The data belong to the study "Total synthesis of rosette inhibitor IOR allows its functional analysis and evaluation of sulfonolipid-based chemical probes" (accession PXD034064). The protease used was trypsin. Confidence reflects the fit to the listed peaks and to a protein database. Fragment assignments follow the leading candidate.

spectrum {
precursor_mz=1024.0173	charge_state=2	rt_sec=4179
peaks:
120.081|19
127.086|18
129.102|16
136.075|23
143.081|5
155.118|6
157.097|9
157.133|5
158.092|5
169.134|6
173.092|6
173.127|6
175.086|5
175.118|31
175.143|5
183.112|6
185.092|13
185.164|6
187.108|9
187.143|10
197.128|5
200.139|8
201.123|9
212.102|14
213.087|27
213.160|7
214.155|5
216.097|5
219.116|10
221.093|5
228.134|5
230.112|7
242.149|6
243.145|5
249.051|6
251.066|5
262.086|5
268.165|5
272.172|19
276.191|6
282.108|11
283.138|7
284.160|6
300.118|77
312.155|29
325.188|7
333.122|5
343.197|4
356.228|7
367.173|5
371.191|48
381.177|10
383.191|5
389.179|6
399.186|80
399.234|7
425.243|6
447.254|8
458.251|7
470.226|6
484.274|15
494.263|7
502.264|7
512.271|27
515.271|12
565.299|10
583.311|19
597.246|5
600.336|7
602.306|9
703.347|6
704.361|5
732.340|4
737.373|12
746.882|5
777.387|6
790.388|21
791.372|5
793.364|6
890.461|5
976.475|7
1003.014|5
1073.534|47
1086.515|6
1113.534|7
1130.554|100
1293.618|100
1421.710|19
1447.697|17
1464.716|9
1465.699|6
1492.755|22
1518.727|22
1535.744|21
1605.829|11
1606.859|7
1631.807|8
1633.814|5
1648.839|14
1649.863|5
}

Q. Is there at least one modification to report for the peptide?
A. Yes, carbamylation on K7.

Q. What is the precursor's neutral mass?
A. Take the m/z, subtract 1.00728, multiply what remains by 2, and you get 2046.020 Da.

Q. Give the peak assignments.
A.
  175.118 y1 +R
  458.251 y3 +PW
  515.271 y4 +G
  602.306 y5 +S
  703.347 y6 +T
  790.388 y7 +S
  976.475 y9 +SV
  1073.534 y10 +P
  1130.554 y11 +G
  1293.618 y12 +Y
  1464.716 y13 +K[Carbamyl]
  1535.744 y14 +A
  1648.839 y15 +I
  185.092 b2 +SP
  300.118 b3 +D
  399.186 b4 +V
  512.271 b5 +I
  583.311 b6 +A
  158.092 y1-NH3
  1113.534 y11-NH3
  1447.697 y13-NH3
  1518.727 y14-NH3
  1631.807 y15-NH3
  282.108 b3-H2O
  381.177 b4-H2O
  494.263 b5-H2O
  565.299 b6-H2O
  737.373 b7-NH3
  157.097 a2
  371.191 a4
  484.274 a5
  185.164 internal VI-CO
  187.108 internal SV
  213.087 internal PD
  213.160 internal VI
  221.093 internal YG
  243.145 internal AK[Carbamyl]
  284.160 internal PSV
  312.155 internal PDV
  356.228 internal IAK[Carbamyl]
  136.075 immonium Y

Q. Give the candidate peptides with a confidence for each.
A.
1) SPDVIAK[Carbamyl]YGPSVSTSGPWR (0.90)

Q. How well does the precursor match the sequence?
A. The calculated m/z is 1024.0158, so the error is +1.5 ppm.

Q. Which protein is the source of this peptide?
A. E1 ubiquitin-activating enzyme (PTSG_08720, F2UKH6, Salpingoeca rosetta), residues 201 to 219.

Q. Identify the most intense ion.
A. For m/z 1130.554, the assignment is y11: the last 11 residues (GPSVSTSGPWR), charge 1+.

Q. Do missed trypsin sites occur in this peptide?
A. No, none.